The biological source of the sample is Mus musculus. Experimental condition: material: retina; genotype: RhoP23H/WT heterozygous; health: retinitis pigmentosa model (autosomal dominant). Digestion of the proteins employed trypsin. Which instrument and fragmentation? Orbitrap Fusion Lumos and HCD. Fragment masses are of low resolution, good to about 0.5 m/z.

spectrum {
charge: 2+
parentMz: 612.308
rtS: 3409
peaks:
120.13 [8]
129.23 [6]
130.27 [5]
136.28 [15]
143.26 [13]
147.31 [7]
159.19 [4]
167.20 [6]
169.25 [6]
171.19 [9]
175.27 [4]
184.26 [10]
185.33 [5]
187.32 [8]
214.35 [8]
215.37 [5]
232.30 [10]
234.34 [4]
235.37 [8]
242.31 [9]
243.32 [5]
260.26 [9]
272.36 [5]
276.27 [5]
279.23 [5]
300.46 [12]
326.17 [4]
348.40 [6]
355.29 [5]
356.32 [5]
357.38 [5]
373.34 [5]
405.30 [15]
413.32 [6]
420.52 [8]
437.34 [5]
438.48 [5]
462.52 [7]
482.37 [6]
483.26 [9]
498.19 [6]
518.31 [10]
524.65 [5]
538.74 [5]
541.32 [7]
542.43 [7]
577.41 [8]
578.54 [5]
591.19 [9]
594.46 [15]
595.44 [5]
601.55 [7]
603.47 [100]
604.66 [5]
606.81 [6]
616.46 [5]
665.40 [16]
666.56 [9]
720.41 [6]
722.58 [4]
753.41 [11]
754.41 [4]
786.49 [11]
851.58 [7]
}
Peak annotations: {"y1": 147.31, "y2": 234.34, "y3": 348.40, "y4": 405.30, "y5": 518.31, "y6": 665.40, "y8": 851.58, "b2": 260.26, "b3": 373.34, "y1-H2O": 129.23, "b2-H2O": 242.31, "b3-H2O": 355.29, "b4-NH3": 413.32, "b5-H2O": 541.32, "a2": 232.30, "parent-H2O++": 603.47, "immonium F": 120.13}
Match: QMIGEFLGNSK [99%]
Modifications: none | Monoisotopic mass: 1222.6016 Da | Intensity explained: 41% | Protein match: IQ motif and SEC7 domain-containing protein 3 (Iqsec3, Q3TES0) | Location: 703-713 | Species: Mus musculus | Precursor neutral mass: 1222.601 Da | Stretches of unproven order: Q1-M2, G4-E5